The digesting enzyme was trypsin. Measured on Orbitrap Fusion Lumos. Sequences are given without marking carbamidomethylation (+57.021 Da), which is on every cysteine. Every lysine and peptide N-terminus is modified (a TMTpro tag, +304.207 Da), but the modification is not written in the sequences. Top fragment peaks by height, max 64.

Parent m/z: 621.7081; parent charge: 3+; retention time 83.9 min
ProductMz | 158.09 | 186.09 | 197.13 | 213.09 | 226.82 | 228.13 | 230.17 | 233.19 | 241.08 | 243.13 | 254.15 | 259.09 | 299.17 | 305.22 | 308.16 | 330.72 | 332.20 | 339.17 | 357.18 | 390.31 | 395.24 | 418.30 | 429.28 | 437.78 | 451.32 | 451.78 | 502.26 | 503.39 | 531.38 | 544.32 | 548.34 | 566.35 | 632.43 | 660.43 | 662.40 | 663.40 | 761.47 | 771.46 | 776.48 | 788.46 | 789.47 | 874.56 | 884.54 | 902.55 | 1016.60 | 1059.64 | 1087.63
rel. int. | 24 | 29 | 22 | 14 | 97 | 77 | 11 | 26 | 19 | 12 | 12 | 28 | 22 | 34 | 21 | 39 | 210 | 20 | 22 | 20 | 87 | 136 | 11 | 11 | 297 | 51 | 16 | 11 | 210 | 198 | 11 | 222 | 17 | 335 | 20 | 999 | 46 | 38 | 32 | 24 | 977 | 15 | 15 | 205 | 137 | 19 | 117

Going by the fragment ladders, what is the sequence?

For precursor m/z 621.7081 and charge 3+: neutral mass 1862.102 Da.

From a start of water plus a proton (19.018), the y ions read from the C-terminal end:
y1 451.32: +432.30 = K(+304.21)
y2 566.35: +115.03 = D
y3 663.40: +97.05 = P
y4 776.48: +113.08 = L/I
Subtract the last y ion from the whole peptide (MH+): 1086.63 = a stretch that the mass alone does not identify

Stepping through the b ions from the N-terminus, beginning from a proton (1.007):
b1 418.30: +417.29 = L/I with the terminal +304.21
b2 531.38: +113.08 = L/I
b3 660.43: +129.05 = E
b4 789.47: +129.04 = E
b5 902.55: +113.08 = L/I
b6 1016.60: +114.05 = N
b7 1087.63: +71.03 = A

Result: LLEEINAIPDK, 1862.101 Da (calculated). The steps do not tell L from I, so the letters chosen there are not shown by the ladders.

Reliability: 99%
Peak identities: 451.32 [y1+ +K] | 566.35 [y2+ +D] | 663.40 [y3+ +P] | 332.20 [y3++] | 776.48 [y4+ +I] | 418.30 [b1+ +L] | 531.38 [b2+ +L] | 660.43 [b3+ +E] | 789.47 [b4+ +E] | 902.55 [b5+ +I] | 1016.60 [b6+ +N] | 1087.63 [b7+ +A] | 548.34 [y2-H2O+] | 771.46 [b4-H2O+] | 884.54 [b5-H2O+] | 390.31 [a1+] | 503.39 [a2+] | 632.43 [a3+] | 761.47 [a4+] | 874.56 [a5+] | 1059.64 [a7+] | 158.09 [internal NA-CO] | 186.09 [internal NA] | 213.09 [internal PD] | 228.13 [internal IN] | 241.08 [internal EE-H2O] | 243.13 [internal LE] | 259.09 [internal EE] | 299.17 [internal INA] | 339.17 [internal EIN-H2O] | 357.18 [internal EIN] | 305.22 [whole tag]